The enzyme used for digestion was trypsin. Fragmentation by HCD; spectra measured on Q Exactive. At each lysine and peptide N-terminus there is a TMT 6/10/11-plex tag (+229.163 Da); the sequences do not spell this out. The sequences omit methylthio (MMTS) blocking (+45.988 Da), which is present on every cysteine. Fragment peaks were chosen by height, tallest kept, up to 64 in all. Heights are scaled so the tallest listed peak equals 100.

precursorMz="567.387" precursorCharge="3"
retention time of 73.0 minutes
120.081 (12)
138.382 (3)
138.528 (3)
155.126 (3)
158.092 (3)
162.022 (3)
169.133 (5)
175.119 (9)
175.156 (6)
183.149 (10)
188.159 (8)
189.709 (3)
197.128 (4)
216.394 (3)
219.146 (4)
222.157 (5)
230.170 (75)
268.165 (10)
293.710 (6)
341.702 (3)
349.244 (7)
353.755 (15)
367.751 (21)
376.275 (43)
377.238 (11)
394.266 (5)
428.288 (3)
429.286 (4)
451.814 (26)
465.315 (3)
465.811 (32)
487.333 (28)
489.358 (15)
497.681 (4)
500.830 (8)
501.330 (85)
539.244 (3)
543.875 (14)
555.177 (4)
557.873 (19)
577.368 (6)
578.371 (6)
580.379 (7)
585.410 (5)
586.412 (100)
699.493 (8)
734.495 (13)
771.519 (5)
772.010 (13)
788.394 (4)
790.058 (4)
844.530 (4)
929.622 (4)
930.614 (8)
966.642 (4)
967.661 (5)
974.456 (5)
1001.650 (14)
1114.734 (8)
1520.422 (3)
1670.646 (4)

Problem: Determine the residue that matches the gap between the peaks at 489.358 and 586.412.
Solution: The step is 97.054; proline (P) has residue mass 97.053 and matches it.

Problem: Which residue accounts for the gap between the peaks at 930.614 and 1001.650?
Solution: The residue matching the gap of 71.036 is alanine (A), residue mass 71.037.

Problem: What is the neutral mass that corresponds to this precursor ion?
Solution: 1699.139 Da. Working: subtract the proton mass 1.00728 from the m/z, then multiply by 3.

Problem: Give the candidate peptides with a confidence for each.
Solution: FKPVAIPIK 99%

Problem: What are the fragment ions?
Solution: y3+ (586.41); b5++ (501.33); intact tag (230.17); y1+ (376.28); b4++ (465.81); b2++ (367.75); b6++ (557.87); y2+ (489.36); b5+ (1001.65); b2+ (734.50); imm F (120.08); b1+ (377.24); int(PVA) (268.17); y4+ (699.49); b4+ (930.61); b6+ (1114.73); a1+ (349.24); y3++ (293.71); int(PV-CO) (169.13); int(PV) (197.13)

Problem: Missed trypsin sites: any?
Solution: No, none.

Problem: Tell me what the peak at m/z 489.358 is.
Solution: At m/z 489.358: y2+, corresponding to the last 2 residues (IK), charge 1+.